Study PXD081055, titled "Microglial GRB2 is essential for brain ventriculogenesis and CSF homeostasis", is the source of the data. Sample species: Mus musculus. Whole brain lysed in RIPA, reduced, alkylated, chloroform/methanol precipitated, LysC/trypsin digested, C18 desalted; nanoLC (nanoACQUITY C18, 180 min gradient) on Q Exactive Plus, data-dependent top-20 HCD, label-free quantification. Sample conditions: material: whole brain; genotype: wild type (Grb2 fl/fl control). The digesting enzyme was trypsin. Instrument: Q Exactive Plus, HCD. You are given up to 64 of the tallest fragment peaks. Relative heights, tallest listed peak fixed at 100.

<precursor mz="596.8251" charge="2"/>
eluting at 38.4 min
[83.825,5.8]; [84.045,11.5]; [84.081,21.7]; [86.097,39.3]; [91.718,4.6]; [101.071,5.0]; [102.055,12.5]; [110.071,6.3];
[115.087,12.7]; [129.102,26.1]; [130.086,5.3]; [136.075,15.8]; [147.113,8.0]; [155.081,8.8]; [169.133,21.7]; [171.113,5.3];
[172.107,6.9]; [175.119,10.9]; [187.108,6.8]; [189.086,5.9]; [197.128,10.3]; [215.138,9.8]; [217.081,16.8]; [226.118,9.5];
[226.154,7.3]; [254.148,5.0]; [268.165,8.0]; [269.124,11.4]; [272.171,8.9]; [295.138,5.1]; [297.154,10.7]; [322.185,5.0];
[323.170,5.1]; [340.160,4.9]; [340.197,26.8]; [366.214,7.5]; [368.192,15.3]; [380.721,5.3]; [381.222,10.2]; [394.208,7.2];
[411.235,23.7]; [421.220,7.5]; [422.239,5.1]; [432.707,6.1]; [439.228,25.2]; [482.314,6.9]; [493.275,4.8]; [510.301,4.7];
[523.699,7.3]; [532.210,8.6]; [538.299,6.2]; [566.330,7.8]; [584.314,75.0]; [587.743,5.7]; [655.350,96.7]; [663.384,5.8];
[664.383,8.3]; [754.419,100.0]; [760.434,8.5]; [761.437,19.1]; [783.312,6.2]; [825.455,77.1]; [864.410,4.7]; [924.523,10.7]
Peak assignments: y(1) = 175.119, y(2) = 272.171, y(5) = 584.314, y(6) = 655.350, y(7) = 754.419, y(8) = 825.455, y(9) = 924.523, b(4) = 269.124, b(5) = 368.192, b(6) = 439.228, b(7) = 538.299, b(6)-H2O = 421.220, a(5) = 340.197, a(6) = 411.235, a(7) = 510.301, internal GP = 155.081, internal PV-CO = 169.133, internal VA = 171.113, internal PV = 197.128, internal QP = 226.118, internal GPV = 254.148, internal PVA = 268.165, immonium Q-NH3 = 84.045, immonium Q = 101.071
Shortlist:
1) GGGPVAVAPSQPR [secure, 99%]
PTMs: none
Backbone bonds with an ion: 7 of 12